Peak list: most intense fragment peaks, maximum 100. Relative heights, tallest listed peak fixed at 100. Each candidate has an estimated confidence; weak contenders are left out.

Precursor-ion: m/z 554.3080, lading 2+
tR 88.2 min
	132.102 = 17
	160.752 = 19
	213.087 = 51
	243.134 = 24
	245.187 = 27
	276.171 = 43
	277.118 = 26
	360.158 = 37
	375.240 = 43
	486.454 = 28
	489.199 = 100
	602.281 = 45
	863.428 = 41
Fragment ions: 132.102 y1, 245.187 y2, 276.171 b2, 375.240 b3, 863.428 b7, 360.158 int(PDF), 489.199 int(PDFE), 602.281 int(PDFEL)
Likeliest peptide: FKVPDFELL (99%)
PTMs: none; Molecular formula: C55H82N10O14; Intensity explained: 70%; Backbone bonds with an ion: 4 of 8; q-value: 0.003; Protein match: Myozenin-2 (Myoz2, Q9JJW5); Protein's organism: Mus musculus; Termini: one end was not made by the enzyme; Residues whose order the peaks leave open: F1-K2, P4-E7

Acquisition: Organism(s): Mus musculus. Sample conditions: material: soleus muscle fiber sarcoplasm, laser-microdissected; extract: tryptic digest. Peptides were generated by digestion with trypsin. Instrument: Q Exactive.